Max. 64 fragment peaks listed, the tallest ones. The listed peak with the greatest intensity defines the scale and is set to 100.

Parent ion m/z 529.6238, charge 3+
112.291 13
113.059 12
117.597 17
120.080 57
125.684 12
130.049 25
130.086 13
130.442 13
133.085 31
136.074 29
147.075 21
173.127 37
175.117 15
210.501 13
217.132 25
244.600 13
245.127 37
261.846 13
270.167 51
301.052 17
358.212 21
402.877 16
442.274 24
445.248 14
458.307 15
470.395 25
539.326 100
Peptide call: SLPFLLDFDPGLPR (prob. 0.90)
Chemical formula: C76H115N17O20; Calculated mass: 1585.8504 Da; Error: -0.5 ppm; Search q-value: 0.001; Source protein: histidine kinase (NITMOv2_2703, A0A0K2GE31); Protein's organism: Nitrospira moscoviensis; Measured neutral mass: 1585.850 Da
Fragment ions: 120.080: imm F; 173.127: a2; 175.117: y1; 217.132: internal-PF-CO; 245.127: internal-PF; 270.167: y5 2+; 358.212: internal-LPF; 442.274: y4; 539.326: y5

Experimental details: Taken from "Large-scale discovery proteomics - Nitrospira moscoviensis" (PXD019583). Taxon: Nitrospira moscoviensis. Sample details: run type: fraction series; strain: M-1; genome: NZ_CP011801.1; material: cells; medium: NOB mineral salts medium with nitrite; setting: membrane bioreactor, steady state; extract: soluble protein fraction, high pH reversed-phase fractionated; fraction: high pH fraction 7. Enzyme: trypsin. The instrument used was Q Exactive.